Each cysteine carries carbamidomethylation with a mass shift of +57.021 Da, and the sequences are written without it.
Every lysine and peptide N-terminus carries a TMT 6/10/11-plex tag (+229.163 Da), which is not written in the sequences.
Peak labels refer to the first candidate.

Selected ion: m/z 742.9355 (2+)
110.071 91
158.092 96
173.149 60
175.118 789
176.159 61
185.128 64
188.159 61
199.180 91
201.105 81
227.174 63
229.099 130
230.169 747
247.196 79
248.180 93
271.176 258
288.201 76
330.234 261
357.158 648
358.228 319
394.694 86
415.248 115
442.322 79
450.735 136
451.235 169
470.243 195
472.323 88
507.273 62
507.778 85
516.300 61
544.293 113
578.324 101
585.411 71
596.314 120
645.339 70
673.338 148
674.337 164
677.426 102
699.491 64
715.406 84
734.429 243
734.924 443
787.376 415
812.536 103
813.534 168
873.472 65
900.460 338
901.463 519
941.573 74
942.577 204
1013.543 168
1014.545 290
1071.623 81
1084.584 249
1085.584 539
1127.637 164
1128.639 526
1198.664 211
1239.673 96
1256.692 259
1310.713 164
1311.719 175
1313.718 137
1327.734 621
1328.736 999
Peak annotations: 175.118 is y(1) +R, 288.201 is y(2) +L, 472.323 is y(4) +AI, 585.411 is y(5) +L, 812.536 is y(7) +NL, 941.573 is y(8) +E, 1127.637 is y(10) +GE, 358.228 is b(1) +Q, 415.248 is b(2) +G, 544.293 is b(3) +E, 673.338 is b(4) +E, 787.376 is b(5) +N, 900.460 is b(6) +L, 1013.543 is b(7) +L, 1084.584 is b(8) +A, 158.092 is y(1)-NH3, 271.176 is y(2)-NH3, 330.234 is a(1), 516.300 is a(3), 645.339 is a(4), 734.429 is parent-NH3^2+, 230.169 is intact tag
Suggested sequence: QGEENLLAILR
ID confidence: 99%
Lower-ranked matches: none
Mods: only the fixed ones | Formula: C62[13C]4H114N17[15N]O20 | Calculated mass: 1483.8561 Da | Error: +0.2 ppm | Intensity explained: 37% | Bonds covered: 10 of 10 | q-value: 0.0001 | Residues the ladder does not order: none

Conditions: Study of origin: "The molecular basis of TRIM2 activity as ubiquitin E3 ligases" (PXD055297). The study covers Homo sapiens and Mus musculus. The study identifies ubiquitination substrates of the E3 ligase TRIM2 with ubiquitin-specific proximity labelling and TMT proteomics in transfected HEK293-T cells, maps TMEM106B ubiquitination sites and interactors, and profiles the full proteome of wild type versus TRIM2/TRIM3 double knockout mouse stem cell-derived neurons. Proteins were proteolysed with trypsin. The fragmentation method was HCD.